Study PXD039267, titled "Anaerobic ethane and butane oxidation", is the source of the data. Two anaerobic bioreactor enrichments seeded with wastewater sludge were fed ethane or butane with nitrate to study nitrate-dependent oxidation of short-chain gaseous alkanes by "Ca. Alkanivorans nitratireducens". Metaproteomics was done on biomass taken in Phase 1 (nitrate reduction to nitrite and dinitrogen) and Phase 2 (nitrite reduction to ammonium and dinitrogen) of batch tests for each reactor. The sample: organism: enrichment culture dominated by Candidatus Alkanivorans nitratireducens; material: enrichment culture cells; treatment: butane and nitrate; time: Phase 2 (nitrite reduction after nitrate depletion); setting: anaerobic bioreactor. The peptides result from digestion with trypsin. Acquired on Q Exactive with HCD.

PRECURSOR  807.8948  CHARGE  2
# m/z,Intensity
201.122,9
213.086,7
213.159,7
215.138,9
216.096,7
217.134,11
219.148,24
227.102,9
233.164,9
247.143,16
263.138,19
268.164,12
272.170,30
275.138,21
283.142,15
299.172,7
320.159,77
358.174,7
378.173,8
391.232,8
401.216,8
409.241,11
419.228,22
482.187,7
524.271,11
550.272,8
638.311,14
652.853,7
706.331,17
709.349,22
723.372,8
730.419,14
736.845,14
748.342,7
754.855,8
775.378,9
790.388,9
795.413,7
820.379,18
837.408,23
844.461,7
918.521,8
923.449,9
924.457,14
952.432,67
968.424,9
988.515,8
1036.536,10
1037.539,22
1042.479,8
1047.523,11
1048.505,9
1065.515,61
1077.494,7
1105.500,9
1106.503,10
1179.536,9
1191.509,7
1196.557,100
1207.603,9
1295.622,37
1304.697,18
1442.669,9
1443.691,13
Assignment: TAFVMLDQANDYVK (confidence 99%)
Modifications: none
Chemical formula: C72H111N17O23S
Error: -0.6 ppm
Matched intensity: 54%
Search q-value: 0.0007
Precursor neutral mass: 1613.775 Da
Residues whose order the peaks leave open: T1-F3, Y12-K14
Fragment matches: 409.241 = y3 +YVK; 524.271 = y4 +D; 638.311 = y5 +N; 709.349 = y6 +A; 837.408 = y7 +Q; 952.432 = y8 +D; 1065.515 = y9 +L; 1196.557 = y10 +M; 1295.622 = y11 +V; 320.159 = b3 +TAF; 419.228 = b4 +V; 550.272 = b5 +M; 391.232 = y3-H2O; 820.379 = y7-NH3; 1179.536 = y10-NH3; 401.216 = b4-H2O; 219.148 = internal FV-CO; 247.143 = internal FV; 263.138 = internal YV